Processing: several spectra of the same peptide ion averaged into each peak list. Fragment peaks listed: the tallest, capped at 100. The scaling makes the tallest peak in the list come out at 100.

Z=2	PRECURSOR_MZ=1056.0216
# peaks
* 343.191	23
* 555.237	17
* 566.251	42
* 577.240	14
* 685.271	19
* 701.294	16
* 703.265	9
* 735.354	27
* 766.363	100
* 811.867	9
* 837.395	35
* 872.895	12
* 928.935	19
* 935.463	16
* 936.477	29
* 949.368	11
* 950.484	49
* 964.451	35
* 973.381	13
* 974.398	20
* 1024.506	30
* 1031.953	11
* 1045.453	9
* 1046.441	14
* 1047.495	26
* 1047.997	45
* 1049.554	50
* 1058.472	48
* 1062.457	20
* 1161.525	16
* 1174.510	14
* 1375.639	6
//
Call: TGAIDNEM(ox)TIVLASISTAC(cam)K
Match confidence: 0.90
PTMs: oxidation on M8 and carbamidomethylation on C19 | Calculated mass: 2110.0286 Da | Matched intensity: 56% | Bonds covered: 8 of 19 | Stretches of unproven order: T1-I4, D5-E7, M8-T9, S14-I15, S16-K20
Fragment annotation: {"343.191": "b4", "555.237": "b6-17", "566.251": "y5", "701.294": "b7", "766.363": "y7", "837.395": "y8", "949.368": "b9", "950.484": "y9", "1047.495": "parent-17(2+)", "1047.997": "parent-17(2+) M+1", "1049.554": "y10", "1062.457": "b10", "1161.525": "b11"}

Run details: This sample is of Zea mays origin. Fragmentation was done with CID.